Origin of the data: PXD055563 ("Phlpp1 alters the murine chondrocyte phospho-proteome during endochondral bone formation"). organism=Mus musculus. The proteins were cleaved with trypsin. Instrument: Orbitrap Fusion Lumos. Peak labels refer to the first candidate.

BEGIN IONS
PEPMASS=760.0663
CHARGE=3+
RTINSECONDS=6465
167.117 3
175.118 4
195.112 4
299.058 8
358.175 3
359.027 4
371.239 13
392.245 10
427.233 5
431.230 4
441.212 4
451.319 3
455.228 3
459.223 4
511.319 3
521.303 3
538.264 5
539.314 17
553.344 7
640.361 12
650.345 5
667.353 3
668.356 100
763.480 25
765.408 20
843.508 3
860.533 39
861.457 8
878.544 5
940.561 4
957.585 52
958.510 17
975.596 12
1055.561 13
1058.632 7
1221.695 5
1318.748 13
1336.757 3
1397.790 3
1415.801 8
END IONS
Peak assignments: 175.118 = y1, 371.239 = y3, 861.457 = y7, 431.230 = y7²⁺, 958.510 = y8, 1055.561 = y9, 392.245 = b1, 539.314 = b2, 668.356 = b3, 765.408 = b4, 553.344 = y5-H3PO4, 763.480 = y7-H3PO4, 860.533 = y8-H3PO4, 957.585 = y9-H3PO4, 1058.632 = y10-H3PO4, 1221.695 = y11-H3PO4, 1318.748 = y12-H3PO4, 1415.801 = y13-H3PO4, 521.303 = b2-H2O, 650.345 = b3-H2O, 511.319 = a2, 640.361 = a3, 167.117 = int PP-CO, 195.112 = int PP, 358.175 = int PPY, 455.228 = int PPPY, 459.223 = int PPYT
Candidates:
* (+304.21)-SFEPPPYTPPPILS(+79.97)PVR (0.99)
Modifications: a TMTpro tag on the N-terminus and phosphorylation on S14; Calculated monoisotopic mass: 2277.1771 Da; Precursor mass error: -0.0 ppm; Matched intensity: 87%; Bonds covered: 9 of 16; Protein: Mitotic deacetylase associated SANT domain protein (Mideas, E9Q2I4); Taxon: Mus musculus; Residues whose order the peaks leave open: P5-T8, P11-S14, P15-V16